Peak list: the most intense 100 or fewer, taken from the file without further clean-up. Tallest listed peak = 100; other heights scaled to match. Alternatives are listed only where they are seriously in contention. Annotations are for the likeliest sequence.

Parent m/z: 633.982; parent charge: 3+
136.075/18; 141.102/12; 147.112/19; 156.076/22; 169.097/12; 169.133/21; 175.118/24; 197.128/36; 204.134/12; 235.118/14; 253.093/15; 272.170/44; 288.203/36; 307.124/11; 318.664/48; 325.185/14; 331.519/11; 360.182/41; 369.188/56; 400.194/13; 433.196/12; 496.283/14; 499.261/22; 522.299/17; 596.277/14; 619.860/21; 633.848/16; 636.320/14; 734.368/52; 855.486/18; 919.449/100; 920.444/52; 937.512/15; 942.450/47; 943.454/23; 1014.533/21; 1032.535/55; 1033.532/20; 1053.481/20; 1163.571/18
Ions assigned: 175.118 y1, 288.203 y2, 734.368 y6, 919.449 y8, 1032.535 y9, 1163.571 y10, 400.194 b3, 499.261 b4, 636.320 b5, 318.664 b5^2+, 369.188 b6^2+, 360.182 b6-18^2+, 1033.532 y9 isotope
Best match: RNEVHTMLGQSTEEIR (prob. 99%)
Molecular formula: C77H130N26O28S; Theoretical neutral mass: 1898.9269 Da; Specificity: one end was not made by the enzyme; Order taken from the database: R1-E3, G9-Q10, S11-E14

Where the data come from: The enzyme used for digestion was trypsin. Instrument = Q Exactive Plus.